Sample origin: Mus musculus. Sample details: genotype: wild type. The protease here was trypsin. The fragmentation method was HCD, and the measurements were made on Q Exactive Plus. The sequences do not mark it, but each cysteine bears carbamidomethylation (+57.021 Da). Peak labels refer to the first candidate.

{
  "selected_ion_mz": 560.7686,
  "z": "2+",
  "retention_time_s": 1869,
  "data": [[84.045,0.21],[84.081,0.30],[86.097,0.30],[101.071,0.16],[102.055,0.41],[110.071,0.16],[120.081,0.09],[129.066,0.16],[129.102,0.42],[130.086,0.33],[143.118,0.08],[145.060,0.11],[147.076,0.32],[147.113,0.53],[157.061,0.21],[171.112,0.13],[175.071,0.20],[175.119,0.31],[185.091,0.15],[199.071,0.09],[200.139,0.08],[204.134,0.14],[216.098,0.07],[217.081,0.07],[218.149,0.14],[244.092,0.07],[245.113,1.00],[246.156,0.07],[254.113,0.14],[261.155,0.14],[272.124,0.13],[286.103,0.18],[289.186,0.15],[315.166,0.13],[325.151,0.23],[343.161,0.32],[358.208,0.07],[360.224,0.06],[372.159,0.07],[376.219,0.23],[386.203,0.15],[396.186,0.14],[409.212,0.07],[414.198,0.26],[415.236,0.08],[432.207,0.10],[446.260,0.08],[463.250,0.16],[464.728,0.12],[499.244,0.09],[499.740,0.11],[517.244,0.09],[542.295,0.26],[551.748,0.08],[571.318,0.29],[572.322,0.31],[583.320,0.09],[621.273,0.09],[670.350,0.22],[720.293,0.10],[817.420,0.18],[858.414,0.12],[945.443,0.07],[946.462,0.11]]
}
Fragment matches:
147.11 y1 +K
446.26 y4 +EAV
583.32 y5 +H
670.35 y6 +S
817.42 y7 +F
409.21 y7^2
946.46 y8 +E
175.07 b2 +SS
129.10 y1-H2O
130.09 y1-NH3
464.73 y8-H2O^2
157.06 b2-H2O
286.10 b3-H2O
147.08 a2
84.05 imm(E-H2O)
84.08 imm(K-NH3)
102.06 imm(E)
110.07 imm(H)
120.08 imm(F)
Best hit: SSEFSHEAVK (confident, 98%)
Mods: none
Cleavages seen: 6 of 9
Neutral mass: 1119.523 Da
Specificity: one end was not made by the enzyme